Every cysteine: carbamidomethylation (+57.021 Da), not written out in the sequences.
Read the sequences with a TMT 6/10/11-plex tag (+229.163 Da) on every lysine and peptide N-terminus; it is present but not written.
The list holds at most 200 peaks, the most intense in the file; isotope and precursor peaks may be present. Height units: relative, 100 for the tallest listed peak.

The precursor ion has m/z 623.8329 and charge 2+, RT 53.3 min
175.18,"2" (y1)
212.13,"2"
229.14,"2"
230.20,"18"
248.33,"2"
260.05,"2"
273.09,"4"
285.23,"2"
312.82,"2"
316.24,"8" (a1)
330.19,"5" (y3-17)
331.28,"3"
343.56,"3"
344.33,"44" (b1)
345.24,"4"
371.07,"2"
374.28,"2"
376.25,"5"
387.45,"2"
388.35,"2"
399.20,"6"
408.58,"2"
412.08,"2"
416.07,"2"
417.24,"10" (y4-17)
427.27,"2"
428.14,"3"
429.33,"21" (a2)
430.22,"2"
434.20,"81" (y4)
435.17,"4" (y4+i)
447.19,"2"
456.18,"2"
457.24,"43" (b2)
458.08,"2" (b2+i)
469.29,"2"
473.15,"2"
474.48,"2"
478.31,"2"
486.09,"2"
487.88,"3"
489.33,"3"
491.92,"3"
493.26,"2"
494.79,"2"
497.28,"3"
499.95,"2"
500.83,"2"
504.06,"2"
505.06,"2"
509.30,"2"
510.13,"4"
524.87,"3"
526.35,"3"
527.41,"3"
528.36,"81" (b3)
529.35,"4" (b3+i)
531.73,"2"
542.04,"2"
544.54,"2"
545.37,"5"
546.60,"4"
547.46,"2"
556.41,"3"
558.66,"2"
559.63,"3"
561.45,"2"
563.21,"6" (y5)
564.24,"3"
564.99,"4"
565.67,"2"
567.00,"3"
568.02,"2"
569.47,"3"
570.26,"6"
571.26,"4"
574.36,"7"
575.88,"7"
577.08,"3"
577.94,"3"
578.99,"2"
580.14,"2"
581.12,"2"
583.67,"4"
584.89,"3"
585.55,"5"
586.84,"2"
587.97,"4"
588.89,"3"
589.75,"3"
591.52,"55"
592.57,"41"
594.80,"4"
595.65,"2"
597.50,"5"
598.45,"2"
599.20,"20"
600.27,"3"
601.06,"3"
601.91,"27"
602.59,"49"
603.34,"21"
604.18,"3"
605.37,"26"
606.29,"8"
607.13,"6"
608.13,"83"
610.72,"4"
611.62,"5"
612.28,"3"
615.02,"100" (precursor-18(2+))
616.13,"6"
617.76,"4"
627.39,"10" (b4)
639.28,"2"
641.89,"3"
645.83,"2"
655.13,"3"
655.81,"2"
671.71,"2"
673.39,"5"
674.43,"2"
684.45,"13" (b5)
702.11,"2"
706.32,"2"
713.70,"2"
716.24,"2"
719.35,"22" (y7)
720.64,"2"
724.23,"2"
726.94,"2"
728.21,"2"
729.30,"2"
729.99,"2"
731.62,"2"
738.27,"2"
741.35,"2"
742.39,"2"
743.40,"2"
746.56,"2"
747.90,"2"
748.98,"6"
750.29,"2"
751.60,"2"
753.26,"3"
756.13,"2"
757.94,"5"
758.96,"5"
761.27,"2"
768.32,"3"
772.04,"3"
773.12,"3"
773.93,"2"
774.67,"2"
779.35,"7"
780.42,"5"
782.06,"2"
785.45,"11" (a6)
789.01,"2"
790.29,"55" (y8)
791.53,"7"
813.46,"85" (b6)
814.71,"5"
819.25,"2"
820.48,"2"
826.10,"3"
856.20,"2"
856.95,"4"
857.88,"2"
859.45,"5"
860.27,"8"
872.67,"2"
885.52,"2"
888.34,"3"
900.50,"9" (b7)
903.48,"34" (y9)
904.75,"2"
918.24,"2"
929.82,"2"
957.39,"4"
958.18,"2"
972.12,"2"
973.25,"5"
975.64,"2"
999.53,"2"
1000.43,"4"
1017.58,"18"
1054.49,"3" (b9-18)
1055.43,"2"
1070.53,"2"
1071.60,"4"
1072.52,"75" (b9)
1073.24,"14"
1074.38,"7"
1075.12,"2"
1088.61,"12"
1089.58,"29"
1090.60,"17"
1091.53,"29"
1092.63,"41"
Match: NIAVGESGDR (prob. 99%)
Modified residues: only the fixed ones | Molecular formula: C48[13C]4H88N15[15N]O19 | Theoretical neutral mass: 1245.6516 Da | Precursor mass error: -0.3 ppm | Explained intensity: 43% | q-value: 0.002 | Protein match: 60S ribosomal protein L11 (PAPYR_9402, A0ABQ8UFL0) | Location: 63-72 | Protein's organism: Paratrimastix pyriformis | Observed mass: 1245.651 Da | Specificity: one end was not made by the enzyme | Stretches of unproven order: G8-D9

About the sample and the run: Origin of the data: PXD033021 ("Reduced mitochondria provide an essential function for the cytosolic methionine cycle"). The material is from Paratrimastix pyriformis. Conditions of this sample: material: cells; tmt channels: differential centrifugation subcellular fractions (LOPIT). Protease for the digest: trypsin. Instrument and fragmentation method: Orbitrap Fusion, CID. Fragments were measured at unit resolution, so match them within 0.5 m/z.